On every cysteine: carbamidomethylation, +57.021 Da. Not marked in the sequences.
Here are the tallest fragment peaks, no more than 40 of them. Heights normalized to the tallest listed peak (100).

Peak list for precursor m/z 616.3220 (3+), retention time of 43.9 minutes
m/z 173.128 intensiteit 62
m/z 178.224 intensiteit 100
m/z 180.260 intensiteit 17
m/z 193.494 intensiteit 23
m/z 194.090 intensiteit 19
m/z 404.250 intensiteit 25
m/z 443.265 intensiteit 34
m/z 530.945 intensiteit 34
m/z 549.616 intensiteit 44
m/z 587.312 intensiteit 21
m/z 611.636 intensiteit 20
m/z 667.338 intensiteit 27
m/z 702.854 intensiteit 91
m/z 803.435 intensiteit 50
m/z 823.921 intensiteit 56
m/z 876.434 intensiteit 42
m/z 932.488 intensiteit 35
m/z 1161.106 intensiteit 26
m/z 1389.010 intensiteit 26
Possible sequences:
1. SLK[+114.0429]AGNASKDEIDSAVK, probability 0.90
Calculated monoisotopic mass: 1845.9432 Da | Explained intensity: 53% | From protein: Tryptophan--tRNA ligase, cytoplasmic (WARS1, P23381) | Residues: 25-41 | Protein's organism: Homo sapiens | Neutral mass: 1845.944 Da
Assignments: 702.854 -> y14++ | 173.128 -> a2 | 823.921 -> y15++ | 549.616 -> y15+++ | 876.434 -> y8 | 443.265 -> b3 | 667.338 -> y13++ | 404.250 -> y4 | 587.312 -> y16+++

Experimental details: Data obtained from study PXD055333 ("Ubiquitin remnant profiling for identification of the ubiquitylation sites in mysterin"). organism=Homo sapiens. Sample conditions: strain: HEK293T; material: cells; genotype: mysterin RZ finger mutant (H4509A) overexpression; extract: K-ε-GG ubiquitin remnant peptide enrichment. Cleavage enzyme: trypsin. Recorded with HCD fragmentation (instrument: Orbitrap Fusion Lumos).